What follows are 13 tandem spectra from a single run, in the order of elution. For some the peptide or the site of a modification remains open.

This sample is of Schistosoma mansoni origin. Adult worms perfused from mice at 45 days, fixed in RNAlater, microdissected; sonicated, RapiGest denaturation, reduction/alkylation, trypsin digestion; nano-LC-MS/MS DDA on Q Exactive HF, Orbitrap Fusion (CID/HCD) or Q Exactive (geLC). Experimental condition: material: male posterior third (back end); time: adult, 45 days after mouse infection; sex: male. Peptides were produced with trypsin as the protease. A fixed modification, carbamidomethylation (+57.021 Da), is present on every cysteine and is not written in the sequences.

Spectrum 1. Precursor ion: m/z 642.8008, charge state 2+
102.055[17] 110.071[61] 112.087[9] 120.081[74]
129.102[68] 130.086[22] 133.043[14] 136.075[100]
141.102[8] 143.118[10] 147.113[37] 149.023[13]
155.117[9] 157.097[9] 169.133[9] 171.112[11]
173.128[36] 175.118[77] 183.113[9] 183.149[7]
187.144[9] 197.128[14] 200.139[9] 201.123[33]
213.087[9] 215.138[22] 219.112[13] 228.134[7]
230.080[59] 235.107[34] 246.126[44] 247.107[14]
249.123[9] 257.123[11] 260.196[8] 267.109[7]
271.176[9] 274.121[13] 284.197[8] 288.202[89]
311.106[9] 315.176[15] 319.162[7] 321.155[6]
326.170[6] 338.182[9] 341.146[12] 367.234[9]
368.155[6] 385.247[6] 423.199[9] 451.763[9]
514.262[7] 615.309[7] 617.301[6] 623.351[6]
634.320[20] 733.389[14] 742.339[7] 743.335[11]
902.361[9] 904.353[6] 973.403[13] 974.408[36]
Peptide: no reliable match

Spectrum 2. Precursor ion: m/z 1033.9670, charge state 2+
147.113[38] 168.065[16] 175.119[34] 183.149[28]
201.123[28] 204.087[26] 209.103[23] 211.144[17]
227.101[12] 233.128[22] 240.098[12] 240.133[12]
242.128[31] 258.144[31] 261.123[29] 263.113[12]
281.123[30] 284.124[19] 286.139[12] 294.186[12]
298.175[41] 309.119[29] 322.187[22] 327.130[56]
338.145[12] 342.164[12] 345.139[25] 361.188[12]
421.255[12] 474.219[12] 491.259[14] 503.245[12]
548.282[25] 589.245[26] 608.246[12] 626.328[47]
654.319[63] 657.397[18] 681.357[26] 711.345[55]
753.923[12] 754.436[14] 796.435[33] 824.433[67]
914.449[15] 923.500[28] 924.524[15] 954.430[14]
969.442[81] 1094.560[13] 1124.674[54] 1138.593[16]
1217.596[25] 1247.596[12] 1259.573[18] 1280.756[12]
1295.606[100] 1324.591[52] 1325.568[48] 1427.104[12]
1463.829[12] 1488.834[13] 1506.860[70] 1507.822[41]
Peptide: not identified

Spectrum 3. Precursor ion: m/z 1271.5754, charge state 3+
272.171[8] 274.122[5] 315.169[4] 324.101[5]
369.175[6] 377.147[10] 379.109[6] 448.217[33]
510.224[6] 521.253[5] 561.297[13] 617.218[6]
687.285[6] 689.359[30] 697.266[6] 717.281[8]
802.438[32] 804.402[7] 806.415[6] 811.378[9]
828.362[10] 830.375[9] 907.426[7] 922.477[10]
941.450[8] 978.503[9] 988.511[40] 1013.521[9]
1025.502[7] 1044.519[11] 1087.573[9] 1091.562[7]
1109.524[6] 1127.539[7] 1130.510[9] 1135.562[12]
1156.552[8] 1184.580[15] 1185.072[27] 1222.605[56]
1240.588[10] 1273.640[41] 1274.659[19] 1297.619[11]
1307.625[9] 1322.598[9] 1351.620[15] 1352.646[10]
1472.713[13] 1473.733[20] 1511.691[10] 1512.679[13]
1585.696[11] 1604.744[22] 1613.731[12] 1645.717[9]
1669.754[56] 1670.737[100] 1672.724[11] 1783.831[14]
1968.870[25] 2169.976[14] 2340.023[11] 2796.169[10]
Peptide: no confident match

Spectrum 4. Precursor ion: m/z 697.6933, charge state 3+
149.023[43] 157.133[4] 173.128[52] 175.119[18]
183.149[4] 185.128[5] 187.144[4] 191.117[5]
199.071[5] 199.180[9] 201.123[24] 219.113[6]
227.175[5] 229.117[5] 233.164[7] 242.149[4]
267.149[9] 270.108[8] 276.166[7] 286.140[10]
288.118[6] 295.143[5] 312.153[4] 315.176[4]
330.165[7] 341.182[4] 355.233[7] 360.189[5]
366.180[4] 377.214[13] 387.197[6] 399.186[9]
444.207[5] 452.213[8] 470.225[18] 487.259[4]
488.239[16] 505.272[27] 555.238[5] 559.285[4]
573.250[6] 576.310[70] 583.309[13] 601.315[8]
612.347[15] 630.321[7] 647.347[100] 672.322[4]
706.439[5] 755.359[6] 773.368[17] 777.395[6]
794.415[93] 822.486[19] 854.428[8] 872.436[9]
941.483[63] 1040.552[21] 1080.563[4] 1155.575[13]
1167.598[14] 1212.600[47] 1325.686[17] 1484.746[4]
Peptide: TIESGPGRQLGAM(+15.99)LRM(+15.99)VSR
Certainty: 25%
Also possible: other (75%)
Assigned peaks:
y1	175.12
y10 2+	583.31
y11 2+	647.35
b5	488.24
b12	1167.60
b5-H2O	470.23
a2	187.14

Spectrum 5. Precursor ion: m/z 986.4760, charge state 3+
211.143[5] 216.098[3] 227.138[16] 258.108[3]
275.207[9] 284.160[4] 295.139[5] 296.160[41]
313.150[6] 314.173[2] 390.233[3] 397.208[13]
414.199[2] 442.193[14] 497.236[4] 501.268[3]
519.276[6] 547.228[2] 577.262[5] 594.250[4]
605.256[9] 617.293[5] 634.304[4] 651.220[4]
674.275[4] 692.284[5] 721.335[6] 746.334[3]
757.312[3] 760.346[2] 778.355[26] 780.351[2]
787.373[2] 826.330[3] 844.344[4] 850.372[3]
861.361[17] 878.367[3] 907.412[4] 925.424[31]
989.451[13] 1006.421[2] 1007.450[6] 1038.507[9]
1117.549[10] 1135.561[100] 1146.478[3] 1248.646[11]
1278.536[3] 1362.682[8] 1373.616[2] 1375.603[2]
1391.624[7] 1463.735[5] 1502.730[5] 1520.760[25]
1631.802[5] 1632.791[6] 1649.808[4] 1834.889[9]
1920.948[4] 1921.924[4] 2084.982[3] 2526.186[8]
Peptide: unassigned

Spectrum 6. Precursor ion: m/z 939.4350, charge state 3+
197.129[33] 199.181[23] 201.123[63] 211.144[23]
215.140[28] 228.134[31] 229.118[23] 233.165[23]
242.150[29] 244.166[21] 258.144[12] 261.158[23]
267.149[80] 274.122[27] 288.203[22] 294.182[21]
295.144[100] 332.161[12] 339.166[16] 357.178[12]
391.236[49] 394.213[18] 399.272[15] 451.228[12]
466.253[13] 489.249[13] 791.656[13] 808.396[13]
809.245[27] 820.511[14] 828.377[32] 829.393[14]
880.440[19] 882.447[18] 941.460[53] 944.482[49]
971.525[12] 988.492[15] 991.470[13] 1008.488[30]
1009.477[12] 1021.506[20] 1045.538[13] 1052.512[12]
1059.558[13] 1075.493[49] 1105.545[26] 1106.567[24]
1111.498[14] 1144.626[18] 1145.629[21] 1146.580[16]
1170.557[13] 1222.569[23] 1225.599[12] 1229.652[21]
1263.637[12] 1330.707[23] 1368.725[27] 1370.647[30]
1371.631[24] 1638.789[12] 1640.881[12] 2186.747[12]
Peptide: not identified

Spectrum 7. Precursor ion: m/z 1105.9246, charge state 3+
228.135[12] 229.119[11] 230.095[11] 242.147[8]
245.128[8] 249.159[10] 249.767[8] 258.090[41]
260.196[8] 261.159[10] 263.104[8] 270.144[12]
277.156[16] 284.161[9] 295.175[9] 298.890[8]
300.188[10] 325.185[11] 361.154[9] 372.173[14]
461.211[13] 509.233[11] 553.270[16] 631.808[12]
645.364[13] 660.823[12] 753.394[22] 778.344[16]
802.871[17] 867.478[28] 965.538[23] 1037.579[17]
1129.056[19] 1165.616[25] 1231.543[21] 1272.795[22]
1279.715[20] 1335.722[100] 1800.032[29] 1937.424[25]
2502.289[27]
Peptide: unknown

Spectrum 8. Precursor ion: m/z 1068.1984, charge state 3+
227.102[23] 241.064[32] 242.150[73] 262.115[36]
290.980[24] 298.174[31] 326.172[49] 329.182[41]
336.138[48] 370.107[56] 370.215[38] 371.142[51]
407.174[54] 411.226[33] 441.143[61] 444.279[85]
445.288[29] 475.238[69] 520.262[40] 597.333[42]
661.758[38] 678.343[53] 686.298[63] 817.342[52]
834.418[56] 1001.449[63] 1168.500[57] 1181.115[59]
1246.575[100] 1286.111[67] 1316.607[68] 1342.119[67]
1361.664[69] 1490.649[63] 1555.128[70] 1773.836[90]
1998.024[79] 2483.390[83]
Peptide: none found

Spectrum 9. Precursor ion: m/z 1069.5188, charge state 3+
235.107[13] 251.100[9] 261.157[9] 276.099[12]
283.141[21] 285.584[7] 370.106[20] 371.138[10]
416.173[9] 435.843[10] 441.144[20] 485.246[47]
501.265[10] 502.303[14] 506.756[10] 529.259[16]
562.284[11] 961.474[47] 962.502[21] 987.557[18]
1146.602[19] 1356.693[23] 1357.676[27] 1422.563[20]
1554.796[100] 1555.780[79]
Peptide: SPSSGIYDNLEDFNLPTPNAIFTIDYFR
Certainty: 60%
Also possible: other (40%)
Assigned peaks:
y3	485.25
y7	961.47
y11	1356.69
y13	1554.80
b5	416.17
b6	529.26
a6	501.27
internal-IF	261.16
internal-PNA	283.14

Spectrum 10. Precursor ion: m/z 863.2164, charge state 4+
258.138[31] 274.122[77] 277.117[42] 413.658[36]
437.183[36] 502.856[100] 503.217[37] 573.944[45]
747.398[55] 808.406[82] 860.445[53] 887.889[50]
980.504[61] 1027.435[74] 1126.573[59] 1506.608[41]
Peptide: no peptide assigned

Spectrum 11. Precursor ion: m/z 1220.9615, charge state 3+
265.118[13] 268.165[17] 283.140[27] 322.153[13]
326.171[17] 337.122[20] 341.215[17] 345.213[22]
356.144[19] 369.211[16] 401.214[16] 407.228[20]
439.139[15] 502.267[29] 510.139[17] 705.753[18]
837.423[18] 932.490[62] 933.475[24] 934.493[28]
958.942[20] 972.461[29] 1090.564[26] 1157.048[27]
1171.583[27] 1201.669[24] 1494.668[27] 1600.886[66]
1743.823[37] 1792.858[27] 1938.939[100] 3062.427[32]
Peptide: no peptide assigned

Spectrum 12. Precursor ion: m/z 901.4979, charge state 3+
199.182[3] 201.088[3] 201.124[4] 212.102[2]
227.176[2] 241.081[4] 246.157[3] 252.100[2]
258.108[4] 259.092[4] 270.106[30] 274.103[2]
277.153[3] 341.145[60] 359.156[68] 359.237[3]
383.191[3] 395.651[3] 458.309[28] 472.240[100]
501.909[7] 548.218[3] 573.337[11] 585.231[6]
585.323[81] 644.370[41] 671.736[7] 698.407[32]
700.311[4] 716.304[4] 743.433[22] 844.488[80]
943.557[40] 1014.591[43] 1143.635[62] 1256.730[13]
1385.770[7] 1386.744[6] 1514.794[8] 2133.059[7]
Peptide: not identified

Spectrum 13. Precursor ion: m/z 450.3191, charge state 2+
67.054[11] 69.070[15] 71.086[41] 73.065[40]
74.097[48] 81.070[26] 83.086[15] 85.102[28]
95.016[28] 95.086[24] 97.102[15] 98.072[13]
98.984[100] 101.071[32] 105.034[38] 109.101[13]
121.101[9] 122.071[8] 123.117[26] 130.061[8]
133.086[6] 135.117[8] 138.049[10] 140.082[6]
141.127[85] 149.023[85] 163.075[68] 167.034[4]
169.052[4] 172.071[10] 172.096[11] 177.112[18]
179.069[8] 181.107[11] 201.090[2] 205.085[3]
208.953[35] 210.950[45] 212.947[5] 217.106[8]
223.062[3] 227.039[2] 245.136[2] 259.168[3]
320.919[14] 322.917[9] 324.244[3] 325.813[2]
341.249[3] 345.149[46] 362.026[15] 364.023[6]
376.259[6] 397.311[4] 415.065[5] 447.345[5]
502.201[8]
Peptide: unidentified